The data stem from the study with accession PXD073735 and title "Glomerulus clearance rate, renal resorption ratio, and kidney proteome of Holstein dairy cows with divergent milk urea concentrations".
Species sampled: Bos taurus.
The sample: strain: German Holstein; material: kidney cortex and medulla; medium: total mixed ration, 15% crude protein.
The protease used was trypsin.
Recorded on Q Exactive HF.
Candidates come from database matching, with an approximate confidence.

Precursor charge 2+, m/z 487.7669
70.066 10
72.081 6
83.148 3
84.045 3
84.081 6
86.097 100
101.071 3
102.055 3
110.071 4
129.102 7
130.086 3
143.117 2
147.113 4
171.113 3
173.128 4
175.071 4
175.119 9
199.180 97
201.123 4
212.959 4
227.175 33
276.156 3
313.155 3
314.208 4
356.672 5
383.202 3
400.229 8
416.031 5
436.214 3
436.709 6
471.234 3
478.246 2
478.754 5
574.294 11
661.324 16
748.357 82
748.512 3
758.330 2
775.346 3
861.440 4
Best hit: LLSSSSPQR 99%
Mass error: -0.0 ppm; Intensity explained: 82%; Backbone bonds with an ion: 6 of 8; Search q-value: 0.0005; Source protein: Endoglin (ENG, A0AAF6DM78); Protein positions: 422-430; Observed mass: 973.519 Da; Order not fixed by the main ion series: P7-Q8
Explained peaks: 175.12 -> y1, 400.23 -> y3, 574.29 -> y5, 661.32 -> y6, 748.36 -> y7, 861.44 -> y8, 227.18 -> b2, 314.21 -> b3, 383.20 -> y3-NH3, 199.18 -> a2, 173.13 -> internal LS-CO, 175.07 -> internal SS, 201.12 -> internal LS, 70.07 -> P immonium, 84.05 -> Q-NH3 immonium, 86.10 -> L/I immonium, 101.07 -> Q immonium